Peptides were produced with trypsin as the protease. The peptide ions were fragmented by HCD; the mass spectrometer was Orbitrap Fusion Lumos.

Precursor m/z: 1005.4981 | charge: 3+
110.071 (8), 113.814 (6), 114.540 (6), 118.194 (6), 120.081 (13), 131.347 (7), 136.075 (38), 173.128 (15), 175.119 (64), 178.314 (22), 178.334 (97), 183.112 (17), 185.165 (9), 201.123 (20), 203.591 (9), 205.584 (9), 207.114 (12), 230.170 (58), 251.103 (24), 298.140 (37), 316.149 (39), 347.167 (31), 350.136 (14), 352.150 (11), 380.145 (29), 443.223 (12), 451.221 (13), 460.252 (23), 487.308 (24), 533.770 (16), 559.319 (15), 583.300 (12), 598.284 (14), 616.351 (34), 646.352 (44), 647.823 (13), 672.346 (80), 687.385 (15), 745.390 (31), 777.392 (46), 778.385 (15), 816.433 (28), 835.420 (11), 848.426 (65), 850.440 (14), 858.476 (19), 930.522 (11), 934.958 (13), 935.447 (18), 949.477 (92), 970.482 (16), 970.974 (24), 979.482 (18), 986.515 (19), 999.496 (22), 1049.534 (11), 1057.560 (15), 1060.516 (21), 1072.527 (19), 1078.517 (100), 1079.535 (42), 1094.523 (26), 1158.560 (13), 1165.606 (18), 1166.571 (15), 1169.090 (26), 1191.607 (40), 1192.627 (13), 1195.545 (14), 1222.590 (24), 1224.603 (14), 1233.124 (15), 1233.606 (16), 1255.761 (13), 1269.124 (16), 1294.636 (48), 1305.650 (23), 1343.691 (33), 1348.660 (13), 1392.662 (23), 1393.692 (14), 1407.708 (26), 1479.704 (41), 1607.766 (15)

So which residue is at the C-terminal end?
Arginine, i.e. R.

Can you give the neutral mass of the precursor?
Neutral mass = 3 × (m/z − 1.00728) = 3013.472 Da.

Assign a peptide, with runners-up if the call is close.
- VTDYAEEK[TMT6plex]EIQSSNLETAMSVIGDR (prob. 99%)

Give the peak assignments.
1078.517 = y10, 949.477 = y9, 848.426 = y8, 175.119 = y1, 230.170 = whole tag, 1294.636 = b9, 777.392 = y7, 646.352 = y6, 1479.704 = y14, 1191.607 = y11, 316.149 = b3, 136.075 = imm. Y, 298.140 = b3-H2O, 616.351 = internal EEK[TMT6plex], 745.390 = internal EEK[TMT6plex]E, 347.167 = y3, 380.145 = internal TDY, 1407.708 = b10, 487.308 = internal EK[TMT6plex], 460.252 = y4, 1392.662 = y13, 1305.650 = y12, 999.496 = prec-H2O+++, 1060.516 = y10-H2O, 201.123 = b2, 183.112 = b2-H2O, 1269.124 = b21-H2O++, 1607.766 = y15, 1233.124 = y20++, 173.128 = a2, 687.385 = internal AEEK[TMT6plex], 559.319 = y5, 1224.603 = y20-NH3++, 350.136 = internal DYA, 647.823 = b9++, 443.223 = y4-NH3, 583.300 = b8++

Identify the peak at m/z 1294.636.
m/z 1294.636: b9, the first 9 residues (VTDYAEEKE), charge 1+.

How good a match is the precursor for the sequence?
The computed m/z is 1005.4990; the error is therefore -0.9 ppm.

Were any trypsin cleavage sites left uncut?
Uncut after K8; total 1.